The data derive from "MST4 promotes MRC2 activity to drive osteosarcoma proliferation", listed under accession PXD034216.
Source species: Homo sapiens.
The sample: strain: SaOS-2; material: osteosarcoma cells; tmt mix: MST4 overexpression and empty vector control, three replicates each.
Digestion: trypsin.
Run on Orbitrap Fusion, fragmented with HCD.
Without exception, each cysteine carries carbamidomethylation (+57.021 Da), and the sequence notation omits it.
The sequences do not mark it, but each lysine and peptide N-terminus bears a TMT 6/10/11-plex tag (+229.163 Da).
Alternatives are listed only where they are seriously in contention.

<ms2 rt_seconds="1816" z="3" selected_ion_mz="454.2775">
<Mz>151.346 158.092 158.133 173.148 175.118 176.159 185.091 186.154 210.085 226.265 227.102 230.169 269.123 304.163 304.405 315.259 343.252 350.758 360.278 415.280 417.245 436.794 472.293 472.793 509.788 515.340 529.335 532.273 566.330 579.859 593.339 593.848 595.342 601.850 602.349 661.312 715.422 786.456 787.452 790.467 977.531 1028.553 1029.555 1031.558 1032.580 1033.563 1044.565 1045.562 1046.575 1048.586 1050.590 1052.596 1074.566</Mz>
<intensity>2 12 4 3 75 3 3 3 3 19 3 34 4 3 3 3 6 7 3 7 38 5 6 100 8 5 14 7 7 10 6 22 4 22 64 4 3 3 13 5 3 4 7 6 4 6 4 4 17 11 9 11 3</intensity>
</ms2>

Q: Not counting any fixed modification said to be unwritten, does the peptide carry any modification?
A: No, there is none to report.

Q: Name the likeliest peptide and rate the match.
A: LKEDLER
Confidence: confident, 99%

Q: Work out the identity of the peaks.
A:
158.09  y1-NH3
175.12  y1
230.17  whole tag
304.16  y2
315.26  a1
343.25  b1
350.76  b2 2+
415.28  b3 2+
417.25  y3
472.79  b4 2+
509.79  y6 2+
529.34  b5 2+
532.27  y4
661.31  y5

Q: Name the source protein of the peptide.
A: Centromere protein K (CENPK, Q9BS16), residues 118 to 124.

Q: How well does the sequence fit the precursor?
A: The expected m/z is 454.2782, making the error -1.5 ppm.

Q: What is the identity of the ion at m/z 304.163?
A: The signal at m/z 304.163 is annotated y2: the last 2 residues (ER), charge 1+.